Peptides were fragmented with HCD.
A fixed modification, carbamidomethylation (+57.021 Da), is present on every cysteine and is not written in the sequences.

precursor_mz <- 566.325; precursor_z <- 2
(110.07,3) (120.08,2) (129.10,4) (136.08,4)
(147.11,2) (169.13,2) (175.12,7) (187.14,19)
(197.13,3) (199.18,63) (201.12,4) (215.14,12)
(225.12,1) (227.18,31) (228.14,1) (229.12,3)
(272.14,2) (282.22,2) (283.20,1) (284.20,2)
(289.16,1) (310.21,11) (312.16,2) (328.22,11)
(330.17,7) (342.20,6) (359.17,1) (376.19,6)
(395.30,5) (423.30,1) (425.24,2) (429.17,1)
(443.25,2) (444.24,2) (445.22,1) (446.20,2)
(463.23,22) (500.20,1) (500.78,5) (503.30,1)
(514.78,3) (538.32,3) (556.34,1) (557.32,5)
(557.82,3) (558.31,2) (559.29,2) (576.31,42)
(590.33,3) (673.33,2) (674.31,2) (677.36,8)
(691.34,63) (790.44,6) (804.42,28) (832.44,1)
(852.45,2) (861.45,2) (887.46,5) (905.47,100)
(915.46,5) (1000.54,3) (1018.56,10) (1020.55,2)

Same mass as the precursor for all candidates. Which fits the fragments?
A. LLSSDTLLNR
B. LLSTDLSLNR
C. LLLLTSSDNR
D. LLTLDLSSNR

D, that is, LLTLDLSSNR. Count the b and y ions that match: 5 for A, 5 for B, 5 for C and 12 for D.

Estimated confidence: 0.99
Interpreted peaks: y1 = 175.12, int. LT-CO = 187.14, int. LT-H2O = 197.13, a2 = 199.18, int. LS = 201.12, int. LT = 215.14, b2 = 227.18, int. LD = 229.12, y2-NH3 = 272.14, y2 = 289.16, b3-H2O = 310.21, int. TLD-H2O = 312.16, b3 = 328.22, int. TLD = 330.17, int. LDL = 342.20, y3-NH3 = 359.17, y3 = 376.19, b4-H2O = 423.30, int. LTLD = 443.25, y8-H2O²⁺ = 444.24, y4-H2O = 445.22, y4-NH3 = 446.20, y4 = 463.23, y9-H2O²⁺ = 500.78, b5-H2O = 538.32, b5 = 556.34, p-H2O²⁺ = 557.32, y5-NH3 = 559.29, y5 = 576.31, y6-H2O = 673.33, y6-NH3 = 674.31, y6 = 691.34, y7 = 804.42, y8-H2O = 887.46, y8 = 905.47, y9-H2O = 1000.54, y9 = 1018.56